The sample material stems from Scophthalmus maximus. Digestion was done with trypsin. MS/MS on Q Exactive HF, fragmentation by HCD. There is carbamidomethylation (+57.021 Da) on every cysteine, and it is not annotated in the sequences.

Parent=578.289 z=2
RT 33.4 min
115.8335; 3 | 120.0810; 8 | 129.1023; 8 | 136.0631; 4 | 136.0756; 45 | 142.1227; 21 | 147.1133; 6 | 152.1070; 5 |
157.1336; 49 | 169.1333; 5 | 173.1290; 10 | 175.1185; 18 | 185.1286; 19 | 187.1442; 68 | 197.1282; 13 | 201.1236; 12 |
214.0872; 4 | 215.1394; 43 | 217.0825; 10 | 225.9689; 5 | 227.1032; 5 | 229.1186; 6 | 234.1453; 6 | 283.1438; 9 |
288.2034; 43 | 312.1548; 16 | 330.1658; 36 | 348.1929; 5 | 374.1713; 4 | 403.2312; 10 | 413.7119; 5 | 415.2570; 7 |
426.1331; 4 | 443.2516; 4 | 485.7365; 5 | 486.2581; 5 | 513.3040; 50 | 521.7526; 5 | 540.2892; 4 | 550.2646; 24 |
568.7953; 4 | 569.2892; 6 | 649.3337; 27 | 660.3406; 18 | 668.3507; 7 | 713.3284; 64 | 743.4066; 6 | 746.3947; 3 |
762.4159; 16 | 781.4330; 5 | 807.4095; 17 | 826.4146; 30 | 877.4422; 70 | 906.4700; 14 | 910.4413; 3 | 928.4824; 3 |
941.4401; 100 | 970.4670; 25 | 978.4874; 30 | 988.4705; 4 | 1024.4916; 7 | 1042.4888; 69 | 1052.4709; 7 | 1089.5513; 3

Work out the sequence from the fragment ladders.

The precursor is at m/z 578.289, its charge is 2+, and its neutral mass is 1154.563 Da.

The y series goes from the C-terminus, and its starting value is water plus a proton (19.018):
y1 175.1185: +156.1007 = R
y2 288.2034: +113.0849 = L/I
y3 403.2312: +115.0278 = D
y4 550.2646: +147.0334 = M(+15.99)
y5 713.3284: +163.0638 = Y
y6 826.4146: +113.0862 = L/I
y7 941.4401: +115.0255 = D
y8 1042.4888: +101.0487 = T
Subtracting the last y ion from MH+: 113.08 = L/I

b ladder as read from the N-terminus, with a proton (1.007) as the base:
b2 215.1394: +214.1321 = a gap, perhaps L/I + T
b3 330.1658: +115.0264 = D
b4 443.2516: +113.0858 = L/I

With a calculated mass of 1154.564 Da, ITDLYM[Oxidation]DLR is the matched peptide. The ladders do not distinguish L from I.

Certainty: high, 99%
Fragment annotation:
| m/z | ion |
|---|---|
| 941.44 | y7 |
| 877.44 | y7-CH4SO |
| 1042.49 | y8 |
| 187.14 | a2 |
| 713.33 | y5 |
| 136.08 | imm. Y |
| 215.14 | b2 |
| 288.20 | y2 |
| 330.17 | b3 |
| 826.41 | y6 |
| 978.49 | y8-CH4SO |
| 649.33 | y5-CH4SO |
| 550.26 | y4 |
| 175.12 | y1 |
| 312.15 | b3-H2O |
| 762.42 | y6-CH4SO |
| 197.13 | b2-H2O |
| 201.12 | internal-DL-CO |
| 403.23 | y3 |
| 217.08 | internal-TD |
| 415.26 | a4 |
| 569.29 | parent-H2O(2+) |
| 229.12 | internal-DL |
| 521.75 | y8(2+) |
| 413.71 | y6(2+) |
| 443.25 | b4 |
| 426.13 | internal-YM[Oxidation]D |